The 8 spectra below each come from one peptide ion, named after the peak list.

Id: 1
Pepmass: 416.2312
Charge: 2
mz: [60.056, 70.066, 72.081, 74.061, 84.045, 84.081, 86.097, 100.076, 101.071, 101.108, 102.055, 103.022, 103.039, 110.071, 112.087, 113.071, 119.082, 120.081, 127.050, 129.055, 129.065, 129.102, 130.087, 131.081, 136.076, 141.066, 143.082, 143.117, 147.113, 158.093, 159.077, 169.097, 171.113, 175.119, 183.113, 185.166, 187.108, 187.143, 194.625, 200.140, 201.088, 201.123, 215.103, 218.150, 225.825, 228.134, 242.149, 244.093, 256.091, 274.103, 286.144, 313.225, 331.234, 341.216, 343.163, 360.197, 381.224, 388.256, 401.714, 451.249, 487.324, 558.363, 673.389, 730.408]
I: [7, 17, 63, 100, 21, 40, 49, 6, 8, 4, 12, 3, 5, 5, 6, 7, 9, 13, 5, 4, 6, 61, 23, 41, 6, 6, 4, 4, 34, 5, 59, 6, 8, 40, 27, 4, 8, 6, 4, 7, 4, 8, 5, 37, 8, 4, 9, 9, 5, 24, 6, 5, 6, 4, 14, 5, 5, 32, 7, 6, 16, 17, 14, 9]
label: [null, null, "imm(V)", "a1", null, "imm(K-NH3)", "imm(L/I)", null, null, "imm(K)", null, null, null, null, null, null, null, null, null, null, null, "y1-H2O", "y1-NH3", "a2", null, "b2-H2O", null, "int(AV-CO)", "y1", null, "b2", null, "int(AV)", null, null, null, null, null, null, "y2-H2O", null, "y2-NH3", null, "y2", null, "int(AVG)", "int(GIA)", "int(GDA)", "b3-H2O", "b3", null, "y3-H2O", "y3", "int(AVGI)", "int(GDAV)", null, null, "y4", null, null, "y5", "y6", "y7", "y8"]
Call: TGDAVGIAK
Probability correct: 0.99

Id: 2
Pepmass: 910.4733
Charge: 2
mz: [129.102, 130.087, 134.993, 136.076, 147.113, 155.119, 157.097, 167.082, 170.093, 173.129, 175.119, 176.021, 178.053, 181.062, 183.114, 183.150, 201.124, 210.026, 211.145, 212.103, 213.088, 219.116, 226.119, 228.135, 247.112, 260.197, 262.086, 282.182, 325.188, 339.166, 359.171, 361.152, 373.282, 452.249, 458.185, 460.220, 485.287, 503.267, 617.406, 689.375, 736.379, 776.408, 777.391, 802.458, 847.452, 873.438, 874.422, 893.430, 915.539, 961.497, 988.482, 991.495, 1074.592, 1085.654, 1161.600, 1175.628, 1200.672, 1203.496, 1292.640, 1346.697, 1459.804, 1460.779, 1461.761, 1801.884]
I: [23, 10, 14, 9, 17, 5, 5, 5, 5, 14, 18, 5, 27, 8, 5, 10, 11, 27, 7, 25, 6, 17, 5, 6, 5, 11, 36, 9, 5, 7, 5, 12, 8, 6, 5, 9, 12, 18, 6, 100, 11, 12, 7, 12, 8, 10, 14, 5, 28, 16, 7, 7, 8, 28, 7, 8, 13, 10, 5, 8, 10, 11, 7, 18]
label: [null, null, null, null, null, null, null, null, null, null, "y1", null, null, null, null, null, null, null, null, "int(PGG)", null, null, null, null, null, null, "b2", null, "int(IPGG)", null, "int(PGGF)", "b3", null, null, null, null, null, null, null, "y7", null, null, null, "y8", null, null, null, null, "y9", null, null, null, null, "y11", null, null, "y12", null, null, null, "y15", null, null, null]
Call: NM[Oxidation]VSTADGILIPGGFGVR
Probability correct: 0.90

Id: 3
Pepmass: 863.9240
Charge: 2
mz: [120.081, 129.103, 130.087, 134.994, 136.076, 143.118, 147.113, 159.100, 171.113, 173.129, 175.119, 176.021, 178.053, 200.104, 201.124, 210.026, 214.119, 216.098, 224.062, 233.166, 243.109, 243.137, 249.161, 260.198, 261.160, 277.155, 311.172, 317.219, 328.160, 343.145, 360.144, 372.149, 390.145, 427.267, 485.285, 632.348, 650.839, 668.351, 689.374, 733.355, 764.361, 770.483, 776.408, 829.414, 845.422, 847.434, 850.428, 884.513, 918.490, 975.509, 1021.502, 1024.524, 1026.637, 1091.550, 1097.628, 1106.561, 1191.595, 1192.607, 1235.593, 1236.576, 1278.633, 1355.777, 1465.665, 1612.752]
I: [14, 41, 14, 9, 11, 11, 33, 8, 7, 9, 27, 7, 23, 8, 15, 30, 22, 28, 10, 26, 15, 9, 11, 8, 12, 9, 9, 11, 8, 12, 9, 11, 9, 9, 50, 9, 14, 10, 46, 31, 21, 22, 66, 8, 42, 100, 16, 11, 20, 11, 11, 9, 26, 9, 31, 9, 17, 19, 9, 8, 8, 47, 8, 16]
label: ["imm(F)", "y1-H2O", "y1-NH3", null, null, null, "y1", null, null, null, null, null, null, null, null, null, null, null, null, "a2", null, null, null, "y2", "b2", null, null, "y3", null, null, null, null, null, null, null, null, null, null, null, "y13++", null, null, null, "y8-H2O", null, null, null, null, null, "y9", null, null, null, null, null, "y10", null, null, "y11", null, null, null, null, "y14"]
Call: IFTEEMKNGTEEGLK at M+1
Probability correct: 0.99

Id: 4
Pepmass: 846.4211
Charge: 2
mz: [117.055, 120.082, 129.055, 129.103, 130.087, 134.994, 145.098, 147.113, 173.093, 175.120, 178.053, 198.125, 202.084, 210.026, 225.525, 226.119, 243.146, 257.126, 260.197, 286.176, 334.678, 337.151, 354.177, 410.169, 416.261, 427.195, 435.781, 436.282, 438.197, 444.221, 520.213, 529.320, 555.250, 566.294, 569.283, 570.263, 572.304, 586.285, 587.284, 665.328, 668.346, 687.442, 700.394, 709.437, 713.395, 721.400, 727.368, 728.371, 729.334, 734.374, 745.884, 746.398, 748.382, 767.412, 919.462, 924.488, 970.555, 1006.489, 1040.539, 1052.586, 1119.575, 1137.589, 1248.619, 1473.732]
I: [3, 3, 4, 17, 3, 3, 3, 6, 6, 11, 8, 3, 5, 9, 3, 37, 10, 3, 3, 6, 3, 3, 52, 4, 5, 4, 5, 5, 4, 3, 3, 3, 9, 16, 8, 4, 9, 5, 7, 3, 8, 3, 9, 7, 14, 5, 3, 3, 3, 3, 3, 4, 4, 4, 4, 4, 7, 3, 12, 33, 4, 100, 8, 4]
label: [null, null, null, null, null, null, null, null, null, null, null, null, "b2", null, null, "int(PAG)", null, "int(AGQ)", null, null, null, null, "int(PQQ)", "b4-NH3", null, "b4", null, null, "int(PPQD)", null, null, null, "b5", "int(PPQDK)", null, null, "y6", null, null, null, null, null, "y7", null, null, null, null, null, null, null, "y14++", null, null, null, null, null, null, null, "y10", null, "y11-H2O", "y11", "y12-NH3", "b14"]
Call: SNPQQPPQDKPAGQSI
Probability correct: 0.90

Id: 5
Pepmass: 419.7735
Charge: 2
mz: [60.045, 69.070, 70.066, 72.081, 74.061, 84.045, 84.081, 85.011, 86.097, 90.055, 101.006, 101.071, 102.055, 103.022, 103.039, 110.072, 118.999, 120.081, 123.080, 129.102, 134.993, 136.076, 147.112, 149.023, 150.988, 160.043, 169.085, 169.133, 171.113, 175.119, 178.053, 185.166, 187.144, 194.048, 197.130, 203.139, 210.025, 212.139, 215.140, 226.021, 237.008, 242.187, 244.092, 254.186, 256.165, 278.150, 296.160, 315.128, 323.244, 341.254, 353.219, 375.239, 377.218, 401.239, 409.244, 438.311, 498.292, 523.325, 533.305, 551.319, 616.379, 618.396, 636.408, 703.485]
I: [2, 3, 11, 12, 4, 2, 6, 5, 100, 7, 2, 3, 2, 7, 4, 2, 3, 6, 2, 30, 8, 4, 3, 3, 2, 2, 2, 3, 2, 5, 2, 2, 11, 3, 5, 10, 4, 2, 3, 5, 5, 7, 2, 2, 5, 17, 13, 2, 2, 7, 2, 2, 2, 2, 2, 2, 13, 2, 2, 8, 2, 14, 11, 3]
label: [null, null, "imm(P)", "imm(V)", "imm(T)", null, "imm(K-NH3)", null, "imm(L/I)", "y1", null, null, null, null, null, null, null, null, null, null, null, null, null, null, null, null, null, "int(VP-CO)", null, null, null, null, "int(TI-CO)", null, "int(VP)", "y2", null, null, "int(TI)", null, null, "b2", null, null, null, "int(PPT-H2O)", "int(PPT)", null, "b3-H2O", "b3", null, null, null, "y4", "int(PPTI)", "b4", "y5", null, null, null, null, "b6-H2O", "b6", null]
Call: LKVPPTIA
Probability correct: 0.95

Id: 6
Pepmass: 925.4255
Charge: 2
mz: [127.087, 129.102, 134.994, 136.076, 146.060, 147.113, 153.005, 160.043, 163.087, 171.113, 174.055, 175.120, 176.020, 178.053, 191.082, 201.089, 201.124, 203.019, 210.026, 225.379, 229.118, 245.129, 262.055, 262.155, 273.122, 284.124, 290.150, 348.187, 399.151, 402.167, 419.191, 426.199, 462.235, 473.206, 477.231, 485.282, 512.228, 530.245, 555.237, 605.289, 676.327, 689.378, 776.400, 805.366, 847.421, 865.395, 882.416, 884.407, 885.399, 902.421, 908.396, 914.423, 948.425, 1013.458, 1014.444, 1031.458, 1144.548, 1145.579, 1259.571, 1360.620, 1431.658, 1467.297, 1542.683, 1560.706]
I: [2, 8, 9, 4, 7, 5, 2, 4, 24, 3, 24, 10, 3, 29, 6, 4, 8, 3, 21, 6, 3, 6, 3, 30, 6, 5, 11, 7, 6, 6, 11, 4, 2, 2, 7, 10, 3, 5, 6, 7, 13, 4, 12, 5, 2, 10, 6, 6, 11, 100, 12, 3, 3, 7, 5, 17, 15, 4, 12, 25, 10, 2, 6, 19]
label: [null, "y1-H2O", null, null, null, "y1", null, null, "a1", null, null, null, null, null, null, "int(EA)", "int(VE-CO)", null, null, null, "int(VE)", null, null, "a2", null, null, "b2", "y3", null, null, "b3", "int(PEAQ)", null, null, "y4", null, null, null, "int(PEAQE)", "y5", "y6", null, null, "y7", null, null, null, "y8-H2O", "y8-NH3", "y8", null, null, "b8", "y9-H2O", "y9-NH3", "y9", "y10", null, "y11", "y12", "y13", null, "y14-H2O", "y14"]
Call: W[Trp->Kynurenin]VEATDLEPEAQESNK
Probability correct: 0.90

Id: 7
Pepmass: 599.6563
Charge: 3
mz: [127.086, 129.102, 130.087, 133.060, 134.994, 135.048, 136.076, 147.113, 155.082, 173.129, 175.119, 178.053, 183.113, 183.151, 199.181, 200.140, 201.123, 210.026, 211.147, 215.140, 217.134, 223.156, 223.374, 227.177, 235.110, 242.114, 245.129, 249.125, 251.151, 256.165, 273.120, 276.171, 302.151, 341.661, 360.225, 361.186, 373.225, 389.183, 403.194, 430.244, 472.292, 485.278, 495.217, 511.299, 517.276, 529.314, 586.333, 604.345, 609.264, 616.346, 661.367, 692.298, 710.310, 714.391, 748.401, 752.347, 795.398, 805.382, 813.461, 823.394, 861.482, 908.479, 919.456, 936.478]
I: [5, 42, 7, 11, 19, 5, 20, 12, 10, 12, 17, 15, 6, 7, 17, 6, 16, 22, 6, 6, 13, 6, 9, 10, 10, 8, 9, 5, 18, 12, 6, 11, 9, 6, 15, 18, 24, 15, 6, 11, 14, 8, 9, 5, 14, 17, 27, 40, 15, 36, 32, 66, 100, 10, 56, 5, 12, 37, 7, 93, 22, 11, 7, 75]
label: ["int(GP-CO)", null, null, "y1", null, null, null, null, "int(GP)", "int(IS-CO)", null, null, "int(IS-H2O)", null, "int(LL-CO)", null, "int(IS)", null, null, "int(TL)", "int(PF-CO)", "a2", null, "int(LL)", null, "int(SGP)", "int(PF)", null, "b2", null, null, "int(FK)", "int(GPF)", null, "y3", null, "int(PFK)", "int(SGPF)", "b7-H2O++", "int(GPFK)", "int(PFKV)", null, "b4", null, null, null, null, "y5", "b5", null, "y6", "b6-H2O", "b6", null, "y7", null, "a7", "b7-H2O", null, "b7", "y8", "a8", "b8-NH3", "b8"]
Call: HLEDNTLLISGPFKVN
Probability correct: 0.99

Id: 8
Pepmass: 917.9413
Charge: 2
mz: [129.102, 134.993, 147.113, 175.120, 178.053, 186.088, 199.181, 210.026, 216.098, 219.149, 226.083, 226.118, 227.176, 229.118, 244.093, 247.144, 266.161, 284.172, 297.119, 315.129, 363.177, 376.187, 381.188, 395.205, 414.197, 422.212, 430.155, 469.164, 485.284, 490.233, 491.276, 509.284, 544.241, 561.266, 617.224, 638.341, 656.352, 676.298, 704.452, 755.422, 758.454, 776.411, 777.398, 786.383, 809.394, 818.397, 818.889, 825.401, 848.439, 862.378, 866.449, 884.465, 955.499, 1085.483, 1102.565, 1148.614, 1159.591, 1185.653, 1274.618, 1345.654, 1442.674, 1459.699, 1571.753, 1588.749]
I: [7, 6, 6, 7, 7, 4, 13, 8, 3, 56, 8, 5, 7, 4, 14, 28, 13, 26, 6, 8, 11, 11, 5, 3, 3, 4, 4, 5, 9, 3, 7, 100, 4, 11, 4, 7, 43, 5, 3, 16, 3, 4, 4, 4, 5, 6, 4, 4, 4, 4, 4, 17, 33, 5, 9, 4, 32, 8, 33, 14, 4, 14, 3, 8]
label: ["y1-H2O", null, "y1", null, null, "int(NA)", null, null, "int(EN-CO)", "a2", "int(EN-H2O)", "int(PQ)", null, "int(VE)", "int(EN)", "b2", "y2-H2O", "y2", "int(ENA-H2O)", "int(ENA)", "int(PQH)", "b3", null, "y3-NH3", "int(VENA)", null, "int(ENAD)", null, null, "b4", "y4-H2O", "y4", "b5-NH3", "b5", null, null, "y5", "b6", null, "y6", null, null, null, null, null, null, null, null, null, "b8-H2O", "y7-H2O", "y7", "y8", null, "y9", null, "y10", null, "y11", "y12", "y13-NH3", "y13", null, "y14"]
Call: FVENADGFAEVFPQHK
Probability correct: 0.99

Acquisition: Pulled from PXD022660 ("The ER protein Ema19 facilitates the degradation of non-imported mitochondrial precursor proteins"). The study covers Chlamydomonas reinhardtii and Saccharomyces cerevisiae. Proteins were cut into peptides with trypsin. Acquisition was done on Q Exactive HF. Where isotope peaks gave a fragment's charge, it was converted to its singly charged m/z.